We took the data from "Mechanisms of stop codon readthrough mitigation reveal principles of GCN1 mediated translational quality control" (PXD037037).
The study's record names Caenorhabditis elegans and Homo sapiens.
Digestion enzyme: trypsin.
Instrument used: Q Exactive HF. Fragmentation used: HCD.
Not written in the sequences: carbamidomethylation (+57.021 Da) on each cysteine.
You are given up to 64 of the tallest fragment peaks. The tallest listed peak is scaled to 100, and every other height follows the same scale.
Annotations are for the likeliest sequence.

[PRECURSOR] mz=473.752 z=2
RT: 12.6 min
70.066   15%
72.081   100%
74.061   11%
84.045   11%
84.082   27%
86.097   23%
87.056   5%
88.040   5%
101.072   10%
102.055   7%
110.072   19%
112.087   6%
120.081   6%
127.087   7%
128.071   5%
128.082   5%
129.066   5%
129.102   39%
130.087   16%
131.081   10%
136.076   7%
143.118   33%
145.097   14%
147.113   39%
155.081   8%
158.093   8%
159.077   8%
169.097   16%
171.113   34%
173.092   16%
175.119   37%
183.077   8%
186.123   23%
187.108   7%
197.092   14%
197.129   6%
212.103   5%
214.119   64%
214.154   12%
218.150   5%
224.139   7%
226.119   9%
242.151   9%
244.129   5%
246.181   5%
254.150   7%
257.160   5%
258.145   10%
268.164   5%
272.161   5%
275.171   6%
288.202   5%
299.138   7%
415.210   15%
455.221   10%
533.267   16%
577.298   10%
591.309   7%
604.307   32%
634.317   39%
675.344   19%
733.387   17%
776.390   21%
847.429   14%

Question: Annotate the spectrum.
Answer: y1 +K (147.113); y2 +Q (275.171); y6 (577.298); y7 +G (634.317); y8 +V (733.387); y9 +N (847.429); b2 +VN (214.119); y1-18 (129.102); y1-17 (130.087); y2-18 (257.160); y2-17 (258.145); y9-18(2+) (415.210); b2-17 (197.092); a2 (186.123); imm V (72.081); imm T (74.061); imm Q-17 (84.045); imm K-17 (84.082); imm N (87.056); imm Q (101.072)

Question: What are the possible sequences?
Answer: VNVGGSGTQK (confidence 99%)

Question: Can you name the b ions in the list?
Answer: b2.